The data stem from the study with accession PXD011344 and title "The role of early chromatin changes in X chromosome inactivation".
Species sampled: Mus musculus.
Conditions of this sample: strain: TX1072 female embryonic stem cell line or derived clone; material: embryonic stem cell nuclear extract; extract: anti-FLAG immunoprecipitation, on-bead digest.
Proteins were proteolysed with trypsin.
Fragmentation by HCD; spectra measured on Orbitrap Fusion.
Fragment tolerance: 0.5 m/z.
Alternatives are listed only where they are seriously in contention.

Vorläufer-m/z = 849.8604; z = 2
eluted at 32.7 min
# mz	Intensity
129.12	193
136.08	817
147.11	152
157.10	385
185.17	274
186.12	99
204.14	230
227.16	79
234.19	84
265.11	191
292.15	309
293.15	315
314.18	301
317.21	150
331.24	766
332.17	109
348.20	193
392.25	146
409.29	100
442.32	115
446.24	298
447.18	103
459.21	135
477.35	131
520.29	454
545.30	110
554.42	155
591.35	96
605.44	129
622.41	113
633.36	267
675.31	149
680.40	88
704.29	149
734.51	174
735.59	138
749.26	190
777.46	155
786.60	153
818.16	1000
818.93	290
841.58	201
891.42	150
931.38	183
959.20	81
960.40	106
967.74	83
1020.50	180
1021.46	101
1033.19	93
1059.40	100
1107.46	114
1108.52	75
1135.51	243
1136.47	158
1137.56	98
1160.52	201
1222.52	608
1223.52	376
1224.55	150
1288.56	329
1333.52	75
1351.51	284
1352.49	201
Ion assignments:
129.12  y1-H2O
136.08  Imm-Y
147.11  y1
157.10  a2
185.17  b2
234.19  y2
314.18  y3-NH3
331.24  y3
348.20  b3
446.24  y4
447.18  y4 M+1
459.21  b4-H2O
477.35  b4
545.30  y5
777.46  y7
891.42  y8
1020.50  y9
1021.46  y9 M+1
1135.51  y10
1222.52  y11
1223.52  y11 M+1
1333.52  y12-H2O
1351.51  y12
1352.49  y12 M+1
Ranked matches:
1. ALYESDENCEVDPSK (confidence 0.99)
Mods: none
Chemical formula: C70H107N17O30S
Intensity explained: 46%
Bonds covered: 12 of 14